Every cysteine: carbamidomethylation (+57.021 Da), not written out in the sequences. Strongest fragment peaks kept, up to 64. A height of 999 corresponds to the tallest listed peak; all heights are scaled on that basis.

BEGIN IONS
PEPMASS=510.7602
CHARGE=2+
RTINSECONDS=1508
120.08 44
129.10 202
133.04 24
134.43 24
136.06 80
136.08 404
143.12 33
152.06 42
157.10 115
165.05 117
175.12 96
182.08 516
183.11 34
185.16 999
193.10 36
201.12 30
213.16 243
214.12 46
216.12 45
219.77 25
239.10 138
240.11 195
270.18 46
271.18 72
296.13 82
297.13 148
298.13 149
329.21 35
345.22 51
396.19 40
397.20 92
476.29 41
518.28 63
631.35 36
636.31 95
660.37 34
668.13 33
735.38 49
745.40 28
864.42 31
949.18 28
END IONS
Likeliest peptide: GVEVCSTIR - very likely, 90%
PTMs: only the fixed ones
Calculated mass: 1019.5070 Da
Precursor error: -1.1 ppm
Intensity explained: 14%
Cleavages seen: 5 of 8
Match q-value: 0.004
Protein: L-type lectin-like domain-containing protein (PROFUN_04753, A0A2P6NG07)
Location: 580-588
Organism: Planoprotostelium fungivorum
Identified fragments:
129.10  a2
133.04  immonium C(cam)
157.10  b2
175.12  y1
476.29  y4
636.31  y5
735.38  y6
864.42  y7

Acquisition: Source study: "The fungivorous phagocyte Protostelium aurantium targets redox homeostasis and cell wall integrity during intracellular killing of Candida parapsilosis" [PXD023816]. Organisms in this study: Lodderomyces parapsilosis and Planoprotostelium fungivorum. Recorded for this sample: material: amoeba trophozoite cytoplasmic granules; medium: 2 mM phosphate buffer with Candida parapsilosis as food; extract: 2% acetic acid extract of membrane pellet, 10 kDa concentrated. Digestion enzyme: trypsin. The spectra were recorded on Q Exactive HF.